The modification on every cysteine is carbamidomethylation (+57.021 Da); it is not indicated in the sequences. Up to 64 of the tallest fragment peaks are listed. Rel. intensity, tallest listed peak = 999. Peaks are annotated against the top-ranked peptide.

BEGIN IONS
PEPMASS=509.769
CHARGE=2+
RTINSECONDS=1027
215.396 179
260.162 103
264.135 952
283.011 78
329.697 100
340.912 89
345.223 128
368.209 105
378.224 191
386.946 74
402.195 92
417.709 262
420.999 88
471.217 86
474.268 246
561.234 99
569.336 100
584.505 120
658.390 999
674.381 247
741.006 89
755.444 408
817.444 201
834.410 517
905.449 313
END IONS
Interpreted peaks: b4-H2O 2+ = 264.135; y3 = 345.223; y6 2+ = 417.709; y4 = 474.268; internal ACK[+72.0211]E = 561.234; y5 = 674.381; y6 = 834.410; y7 = 905.449
Likeliest peptide: LACK[+72.0211]EAVR
Confidence: strong, 90%
Elemental formula: C42H75N13O14S
Calculated mass: 1017.5277 Da
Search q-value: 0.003
Protein: T-complex protein 1 subunit alpha (TCP1, P17987)
Protein positions: 123-130
Protein's organism: Homo sapiens
Measured neutral mass: 1017.523 Da
Order taken from the database: A6-R8

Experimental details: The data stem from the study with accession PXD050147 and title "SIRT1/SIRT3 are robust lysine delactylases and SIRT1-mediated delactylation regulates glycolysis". Sample species: Homo sapiens. Sample details: strain: HepG2; material: cells; health: hepatoblastoma; genotype: SIRT1 knockout; extract: lysine lactylation peptide enrichment (pan anti-Kla). The proteins underwent trypsin digestion. Acquired on Q Exactive HF with HCD.